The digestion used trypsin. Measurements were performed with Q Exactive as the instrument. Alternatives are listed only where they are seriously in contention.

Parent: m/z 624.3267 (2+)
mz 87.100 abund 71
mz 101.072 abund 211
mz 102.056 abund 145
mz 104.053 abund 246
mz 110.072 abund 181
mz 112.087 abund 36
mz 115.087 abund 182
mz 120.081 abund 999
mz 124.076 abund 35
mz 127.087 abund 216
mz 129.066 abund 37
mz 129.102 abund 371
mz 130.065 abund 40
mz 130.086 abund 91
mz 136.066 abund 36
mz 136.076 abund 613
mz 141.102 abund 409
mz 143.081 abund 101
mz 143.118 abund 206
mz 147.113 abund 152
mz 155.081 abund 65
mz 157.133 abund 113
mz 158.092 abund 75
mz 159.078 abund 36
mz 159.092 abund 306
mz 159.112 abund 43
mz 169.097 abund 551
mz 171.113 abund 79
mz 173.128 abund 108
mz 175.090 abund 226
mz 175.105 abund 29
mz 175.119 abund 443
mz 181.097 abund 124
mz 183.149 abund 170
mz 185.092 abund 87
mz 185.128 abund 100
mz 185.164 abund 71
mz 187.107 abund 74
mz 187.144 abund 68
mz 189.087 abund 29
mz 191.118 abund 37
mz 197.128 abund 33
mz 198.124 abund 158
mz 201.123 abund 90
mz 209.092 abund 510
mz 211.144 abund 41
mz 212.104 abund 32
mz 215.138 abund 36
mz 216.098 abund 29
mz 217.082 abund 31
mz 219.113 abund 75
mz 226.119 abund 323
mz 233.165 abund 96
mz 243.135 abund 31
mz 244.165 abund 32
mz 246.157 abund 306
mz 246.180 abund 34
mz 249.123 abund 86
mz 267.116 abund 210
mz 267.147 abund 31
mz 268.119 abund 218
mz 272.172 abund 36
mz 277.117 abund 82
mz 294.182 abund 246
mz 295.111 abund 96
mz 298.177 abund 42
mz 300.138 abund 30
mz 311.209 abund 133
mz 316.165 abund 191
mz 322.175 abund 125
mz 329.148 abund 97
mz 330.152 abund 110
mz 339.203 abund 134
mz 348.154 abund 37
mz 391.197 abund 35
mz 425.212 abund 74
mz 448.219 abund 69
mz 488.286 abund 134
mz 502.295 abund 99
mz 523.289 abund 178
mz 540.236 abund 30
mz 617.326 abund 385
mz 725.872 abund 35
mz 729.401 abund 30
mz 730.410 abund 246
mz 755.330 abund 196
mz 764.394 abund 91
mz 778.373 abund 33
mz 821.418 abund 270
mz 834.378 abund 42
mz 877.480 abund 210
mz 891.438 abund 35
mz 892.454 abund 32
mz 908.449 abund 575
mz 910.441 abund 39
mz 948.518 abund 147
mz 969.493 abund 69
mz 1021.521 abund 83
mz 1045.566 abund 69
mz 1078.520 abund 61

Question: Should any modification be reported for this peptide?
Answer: No, there is none to report.

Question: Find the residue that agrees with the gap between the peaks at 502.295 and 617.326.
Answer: The match is aspartate (D): gap 115.031, residue mass 115.027.

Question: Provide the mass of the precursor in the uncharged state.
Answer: 1246.639 Da, i.e. (m/z − 1.00728) × 2.

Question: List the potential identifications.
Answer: AMPAFLDGAAGVK
Assignment confidence: 0.99

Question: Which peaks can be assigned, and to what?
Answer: 104.053 -> Imm-M | 120.081 -> Imm-F | 129.102 -> y1-H2O | 130.086 -> y1-NH3 | 147.113 -> y1 | 175.090 -> a2 | 246.180 -> y2 | 300.138 -> b3 | 316.165 -> internal-PAF | 502.295 -> y6 | 523.289 -> y11 2+ | 617.326 -> y7 | 730.410 -> y8 | 877.480 -> y9 | 948.518 -> y10 | 1045.566 -> y11

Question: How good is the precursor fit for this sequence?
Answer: The m/z calculates to 624.3263, so the error is +0.7 ppm.